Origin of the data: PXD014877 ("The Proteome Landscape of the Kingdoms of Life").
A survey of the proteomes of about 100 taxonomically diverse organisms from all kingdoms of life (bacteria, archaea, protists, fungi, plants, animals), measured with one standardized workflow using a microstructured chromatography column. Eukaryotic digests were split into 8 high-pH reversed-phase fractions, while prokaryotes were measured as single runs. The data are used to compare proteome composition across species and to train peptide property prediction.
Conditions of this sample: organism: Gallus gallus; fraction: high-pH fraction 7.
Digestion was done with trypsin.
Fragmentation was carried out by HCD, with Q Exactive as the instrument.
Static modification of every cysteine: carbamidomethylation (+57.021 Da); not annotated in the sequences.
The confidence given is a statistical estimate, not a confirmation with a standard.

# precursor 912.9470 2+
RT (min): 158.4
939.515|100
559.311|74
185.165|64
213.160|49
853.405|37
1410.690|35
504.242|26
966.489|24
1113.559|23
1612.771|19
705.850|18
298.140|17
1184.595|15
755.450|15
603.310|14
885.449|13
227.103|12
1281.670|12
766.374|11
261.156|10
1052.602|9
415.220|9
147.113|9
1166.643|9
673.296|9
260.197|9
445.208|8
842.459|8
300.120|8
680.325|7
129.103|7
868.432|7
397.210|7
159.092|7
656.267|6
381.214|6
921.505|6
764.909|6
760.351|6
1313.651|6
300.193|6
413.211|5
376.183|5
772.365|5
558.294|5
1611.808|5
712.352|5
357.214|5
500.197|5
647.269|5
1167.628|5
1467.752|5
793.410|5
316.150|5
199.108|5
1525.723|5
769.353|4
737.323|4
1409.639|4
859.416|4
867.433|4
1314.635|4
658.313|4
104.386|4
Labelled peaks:
| m/z | ion |
|---|---|
| 185.165 | a2 |
| 213.160 | b2 |
| 853.405 | y8 |
| 1410.690 | y13 |
| 504.242 | y5 |
| 966.489 | y9 |
| 1113.559 | y10 |
| 705.850 | y13²⁺ |
| 298.140 | internal-PEA |
| 1184.595 | y11 |
| 603.310 | y6 |
| 227.103 | internal-PE |
| 766.374 | y7 |
| 261.156 | y2 |
| 415.220 | b4 |
| 147.113 | y1 |
| 445.208 | internal-PEAF |
| 300.120 | internal-SDP |
| 129.103 | y1-H2O |
| 397.210 | b4-H2O |
| 1313.651 | y12 |
| 300.193 | b3 |
| 376.183 | y3 |
| 558.294 | internal-PEAFI |
| 712.352 | b7 |
| 316.150 | internal-LSD |
| 199.108 | internal-PE-CO |
| 1525.723 | y14 |
| 859.416 | b8 |
Call: VLSDPEAFISYVGADNK
Estimated probability: 90%
Molecular formula: C82H125N19O28
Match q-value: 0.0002
Protein match: Exportin-5 (XPO5, F1NBL6)
Protein positions: 689-705
Species: Gallus gallus
Neutral mass: 1823.879 Da
Order taken from the database: V1-L2, G13-A14